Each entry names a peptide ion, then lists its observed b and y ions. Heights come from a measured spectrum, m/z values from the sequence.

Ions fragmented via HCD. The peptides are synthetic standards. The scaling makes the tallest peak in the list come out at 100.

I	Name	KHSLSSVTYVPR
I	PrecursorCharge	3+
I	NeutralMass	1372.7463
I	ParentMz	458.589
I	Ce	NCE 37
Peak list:
[175.119,29](y1) [266.161,16](b2) [272.172,65](y2) [320.674,3](b6²⁺) [353.193,12](b3)
[371.240,51](y3) [466.277,4](b4) [534.303,84](y4) [553.309,5](b5) [623.333,4](y11²⁺)
[635.351,100](y5) [640.341,16](b6) [734.420,5](y6) [739.410,4](b7) [821.452,2](y7)
[840.457,2](b8) [908.484,1](y8)
//

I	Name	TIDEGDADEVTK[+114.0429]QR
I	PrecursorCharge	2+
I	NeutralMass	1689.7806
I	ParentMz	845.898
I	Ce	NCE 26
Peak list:
[175.119,15](y1) [215.139,27](b2) [303.178,25](y2) [330.166,31](b3) [459.209,17](b4)
[516.230,3](b5) [545.315,25](y3) [588.286,4](y9²⁺) [616.797,9](y10²⁺) [631.257,16](b6)
[646.363,72](y4) [681.318,22](y11²⁺) [702.294,5](b7) [738.832,100](y12²⁺) [745.432,37](y5)
[795.374,7](y13²⁺) [817.321,9](b8) [874.474,44](y6) [946.364,9](b9) [989.501,65](y7)
[1045.432,10](b10) [1060.538,53](y8) [1175.565,29](y9) [1232.587,68](y10) [1361.629,20](y11)
[1388.618,6](b12) [1476.656,58](y12) [1516.676,4](b13)
//

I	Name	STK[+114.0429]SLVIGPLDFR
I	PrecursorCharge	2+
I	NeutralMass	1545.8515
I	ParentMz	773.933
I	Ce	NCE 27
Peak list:
[175.119,3](y1) [322.187,23](y2) [431.225,21](b3) [437.214,4](y3) [518.257,7](b4)
[631.341,23](b5) [647.351,21](y5) [679.893,23](y11²⁺) [704.373,100](y6) [730.409,29](b6)
[817.457,74](y7) [843.493,37](b7) [900.515,8](b8) [916.525,56](y8) [1029.609,26](y9)
[1116.641,47](y10) [1225.679,3](b11) [1358.779,5](y11)
//

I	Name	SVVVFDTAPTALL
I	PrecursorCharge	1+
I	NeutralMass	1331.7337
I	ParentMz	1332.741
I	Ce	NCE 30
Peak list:
[187.108,14](b2) [245.186,11](y2) [286.176,74](b3) [385.245,44](b4) [514.324,100](y5)
[585.361,13](y6) [748.388,17](b7) [819.425,14](b8)
//

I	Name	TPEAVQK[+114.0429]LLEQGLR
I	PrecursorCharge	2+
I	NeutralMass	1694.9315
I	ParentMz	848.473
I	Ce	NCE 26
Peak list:
[175.119,20](y1) [199.108,13](b2) [288.203,6](y2) [328.150,14](b3) [345.224,32](y3)
[399.187,46](b4) [473.283,53](y4) [498.256,51](b5) [599.849,8](y9²⁺) [602.326,72](y5)
[626.314,22](b6) [649.383,8](y10²⁺) [684.902,32](y11²⁺) [715.410,62](y6) [749.423,25](y12²⁺)
[797.949,56](y13²⁺) [828.494,63](y7) [868.452,35](b7) [981.536,41](b8) [1070.632,54](y8)
[1094.620,34](b9) [1198.690,100](y9) [1223.663,28](b10) [1297.759,31](y10) [1351.722,13](b11)
[1368.796,22](y11) [1497.838,15](y12)
//

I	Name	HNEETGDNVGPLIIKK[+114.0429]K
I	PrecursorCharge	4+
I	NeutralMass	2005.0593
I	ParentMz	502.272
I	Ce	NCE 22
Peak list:
[252.109,2](b2) [255.601,1](b4²⁺) [306.125,4](b5²⁺) [370.585,2](y9³⁺) [381.152,4](b3)
[392.149,1](b7²⁺) [408.599,3](y10³⁺) [449.170,3](b8²⁺) [477.329,9](y7²⁺) [498.704,6](b9²⁺)
[499.631,1](y13³⁺) [505.840,100](y8²⁺) [510.194,16](b4) [517.346,1](y3) [555.374,24](y9²⁺)
[611.242,8](b5) [612.395,19](y10²⁺) [630.430,3](y4) [668.263,6](b6) [669.909,7](y11²⁺)
[698.420,10](y12²⁺) [743.514,2](y5) [748.943,1](y13²⁺) [783.290,10](b7) [897.333,16](b8)
//

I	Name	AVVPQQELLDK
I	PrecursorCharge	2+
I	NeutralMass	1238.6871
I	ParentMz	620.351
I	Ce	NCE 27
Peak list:
[147.113,1](y1) [171.113,38](b2) [262.140,2](y2) [270.181,12](b3) [375.224,1](y3)
[485.764,100](y8²⁺) [488.308,1](y4) [535.298,25](y9²⁺) [745.409,3](y6) [873.468,2](y7)
[970.520,44](y8) [1069.589,4](y9)
//

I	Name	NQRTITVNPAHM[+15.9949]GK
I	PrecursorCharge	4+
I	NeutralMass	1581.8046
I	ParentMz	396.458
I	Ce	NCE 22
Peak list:
[147.113,2](y1) [200.109,1](b3²⁺) [243.109,3](b2) [250.632,10](b4²⁺) [290.481,2](y8³⁺)
[307.174,3](b5²⁺) [324.164,13](y9³⁺) [328.663,26](y6²⁺) [351.170,4](y3) [357.698,1](b6²⁺)
[385.684,44](y7²⁺) [399.210,1](b3) [435.219,25](y8²⁺) [447.575,17](y12³⁺) [464.254,11](b8²⁺)
[485.742,100](y9²⁺) [488.229,21](y4) [490.261,20](y13³⁺) [500.258,21](b4) [542.284,6](y10²⁺)
[559.266,3](y5) [592.808,1](y11²⁺) [613.342,5](b5) [656.318,34](y6) [714.389,2](b6)
[770.361,18](y7) [813.458,3](b7)
//

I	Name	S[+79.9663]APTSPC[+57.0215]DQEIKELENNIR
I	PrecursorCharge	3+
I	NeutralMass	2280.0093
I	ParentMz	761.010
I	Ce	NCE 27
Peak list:
[508.280,5](y8²⁺) [516.289,5](y4) [564.822,5](y9²⁺) [645.331,8](y5) [693.373,8](y11²⁺)
[750.886,5](y12²⁺) [758.416,5](y6) [830.902,3](y13²⁺) [879.428,100](y14²⁺) [887.458,8](y7)
[922.944,55](y15²⁺) [973.468,80](y16²⁺) [1015.553,5](y8) [1021.994,40](y17²⁺)
//

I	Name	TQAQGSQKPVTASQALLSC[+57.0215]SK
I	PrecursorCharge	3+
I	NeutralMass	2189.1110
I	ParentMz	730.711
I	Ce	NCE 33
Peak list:
[147.113,6](y1) [230.114,100](b2) [234.145,14](y2) [301.151,30](b3) [394.175,23](y3)
[429.209,8](b4) [463.738,2](b9²⁺) [481.208,60](y4) [486.231,2](b5) [583.298,5](y11²⁺)
[594.292,47](y5) [681.358,3](y13²⁺) [701.321,5](b7) [707.376,38](y6) [742.379,4](b15²⁺)
[745.406,8](y14²⁺) [778.413,47](y7) [829.416,4](b8) [881.462,13](y17²⁺) [906.471,12](y8)
[945.491,3](y18²⁺) [981.010,31](y19²⁺) [993.503,29](y9) [1025.537,4](b10) [1064.541,15](y10)
[1165.588,28](y11) [1197.622,3](b12) [1264.657,7](y12) [1361.709,61](y13) [1489.804,4](y14)
//

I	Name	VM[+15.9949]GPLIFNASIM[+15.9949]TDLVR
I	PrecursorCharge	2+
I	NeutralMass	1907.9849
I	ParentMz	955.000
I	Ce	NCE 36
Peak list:
[175.119,45](y1) [247.111,35](b2) [274.187,12](y2) [304.133,25](b3) [387.271,70](y3)
[502.298,18](y4) [514.269,22](b5) [603.346,20](y5) [627.353,15](b6) [750.381,15](y6)
[774.422,2](b7) [863.466,12](y7) [950.498,40](y8) [1021.535,32](y9) [1135.578,50](y10)
[1282.646,100](y11) [1395.730,20](y12) [1662.888,2](y15)
//

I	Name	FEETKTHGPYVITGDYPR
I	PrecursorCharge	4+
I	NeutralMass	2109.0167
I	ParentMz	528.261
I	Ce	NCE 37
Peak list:
[175.119,24](y1) [218.121,2](y3²⁺) [272.172,40](y2) [277.118,60](b2) [354.669,5](y6²⁺)
[406.161,10](b3) [435.235,99](y3) [465.719,4](b8²⁺) [507.209,2](b4) [514.246,5](b9²⁺)
[550.262,28](y4) [595.777,19](b10²⁺) [607.283,93](y5) [635.304,1](b5) [645.312,14](b11²⁺)
[708.331,100](y6) [736.351,2](b6) [821.415,8](y7) [873.410,4](b7) [930.432,7](b8)
[1190.548,3](b10) [1289.616,2](b11)
//

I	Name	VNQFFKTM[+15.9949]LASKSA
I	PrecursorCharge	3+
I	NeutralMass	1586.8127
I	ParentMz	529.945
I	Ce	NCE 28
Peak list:
[177.087,10](y2) [214.119,42](b2) [288.671,2](y6²⁺) [305.182,7](y3) [342.177,18](b3)
[362.189,3](y7²⁺) [392.214,17](y4) [412.713,3](y8²⁺) [463.251,20](y5) [476.760,27](y9²⁺)
[489.246,3](b4) [550.294,76](y10²⁺) [576.335,14](y6) [623.829,100](y11²⁺) [687.858,61](y12²⁺)
[723.371,6](y7) [744.879,45](y13²⁺) [824.418,11](y8) [952.513,3](y9) [1099.582,3](y10)
//